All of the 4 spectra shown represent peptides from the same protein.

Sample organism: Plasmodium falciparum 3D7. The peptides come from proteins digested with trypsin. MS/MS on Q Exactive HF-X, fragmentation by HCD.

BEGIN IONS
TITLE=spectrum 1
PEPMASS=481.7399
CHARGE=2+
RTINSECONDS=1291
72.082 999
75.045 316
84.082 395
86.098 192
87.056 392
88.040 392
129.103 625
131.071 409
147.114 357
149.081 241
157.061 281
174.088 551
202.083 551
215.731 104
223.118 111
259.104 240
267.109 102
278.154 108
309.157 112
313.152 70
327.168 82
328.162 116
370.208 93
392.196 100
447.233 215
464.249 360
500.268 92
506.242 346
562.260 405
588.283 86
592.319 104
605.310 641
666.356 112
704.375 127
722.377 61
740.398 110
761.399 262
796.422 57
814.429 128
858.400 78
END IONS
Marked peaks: 72.082: imm. V; 84.082: imm. K-NH3; 87.056: a1; 129.103: y1-H2O; 147.114: y1; 174.088: a2; 202.083: b2; 259.104: b3; 278.154: y2; 328.162: internal VNN; 370.208: internal GVVN; 392.196: y3; 506.242: y4; 588.283: y5-NH3; 605.310: y5; 704.375: y6; 761.399: y7
Peptide call: NSGVVNNMK
Certainty: confident, 99%

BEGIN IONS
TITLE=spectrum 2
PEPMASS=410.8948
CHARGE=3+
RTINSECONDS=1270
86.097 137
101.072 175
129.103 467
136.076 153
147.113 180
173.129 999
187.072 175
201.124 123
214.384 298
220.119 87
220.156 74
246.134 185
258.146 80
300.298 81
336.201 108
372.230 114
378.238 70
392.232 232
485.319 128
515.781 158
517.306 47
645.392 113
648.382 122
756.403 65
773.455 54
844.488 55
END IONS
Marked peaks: 86.097: imm. L/I; 101.072: imm. Q; 129.103: y1-H2O; 147.113: y1; 173.129: a2; 187.072: internal DA; 201.124: b2; 258.146: y2-NH3; 515.781: y9++; 517.306: y4; 645.392: y5; 773.455: y6; 844.488: y7
Peptide call: TVDAAQKEIQK
Certainty: confident, 99%

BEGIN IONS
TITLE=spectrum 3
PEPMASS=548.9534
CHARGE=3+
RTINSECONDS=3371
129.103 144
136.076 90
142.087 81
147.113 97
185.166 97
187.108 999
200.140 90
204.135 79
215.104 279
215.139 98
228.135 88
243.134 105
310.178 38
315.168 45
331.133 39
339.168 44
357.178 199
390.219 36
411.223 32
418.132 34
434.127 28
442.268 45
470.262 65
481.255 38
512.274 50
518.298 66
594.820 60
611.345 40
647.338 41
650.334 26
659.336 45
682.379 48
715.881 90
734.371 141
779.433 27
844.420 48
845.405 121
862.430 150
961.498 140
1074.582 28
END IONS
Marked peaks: 129.103: y1-H2O; 147.113: y1; 187.108: a2; 200.140: internal NL-CO; 204.135: y2; 215.104: b2; 215.139: internal LE-CO; 228.135: internal NL; 243.134: internal LE; 310.178: b3-H2O; 315.168: y3-H2O; 339.168: internal LEN-H2O; 357.178: internal LEN; 470.262: internal LENL; 481.255: y9++; 518.298: y5; 594.820: y11++; 647.338: y6; 650.334: y12-H2O++; 659.336: y12++; 715.881: y13++; 734.371: y7; 844.420: y8-H2O; 845.405: y8-NH3; 862.430: y8; 961.498: y9; 1074.582: y10
Peptide call: DVLENLVQSEGKEGK
Certainty: confident, 99%

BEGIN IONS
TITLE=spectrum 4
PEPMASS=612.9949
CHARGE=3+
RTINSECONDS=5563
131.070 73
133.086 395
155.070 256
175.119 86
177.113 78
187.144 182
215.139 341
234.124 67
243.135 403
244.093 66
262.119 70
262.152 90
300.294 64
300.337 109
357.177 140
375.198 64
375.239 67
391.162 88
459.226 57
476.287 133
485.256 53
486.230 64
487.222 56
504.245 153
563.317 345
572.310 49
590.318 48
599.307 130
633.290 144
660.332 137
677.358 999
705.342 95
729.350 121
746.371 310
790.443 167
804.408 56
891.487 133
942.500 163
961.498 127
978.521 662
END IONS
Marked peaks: 175.119: y1; 215.139: a2; 234.124: internal NF-CO; 243.135: b2; 244.093: internal EN; 262.119: internal NF; 262.152: y2; 357.177: internal IEN; 375.239: y3; 391.162: internal ENF; 476.287: y4; 485.256: b4; 504.245: internal IENF; 563.317: y5; 599.307: b5; 660.332: y6-NH3; 677.358: y6; 729.350: b6-NH3; 746.371: b6; 790.443: y7; 891.487: y8; 961.498: y9-NH3; 978.521: y9
Peptide call: IEIENFISTINSTISR
Certainty: confident, 99%

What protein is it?
PRE-binding protein (PF3D7_1011800, Q8IJS7).

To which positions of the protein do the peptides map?
NSGVVNNMK (19-27), IEIENFISTINSTISR (290-305), DVLENLVQSEGKEGK (851-865), TVDAAQKEIQK (927-937).

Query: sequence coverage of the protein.
Residue count: 51 covered of 1139 total (4%).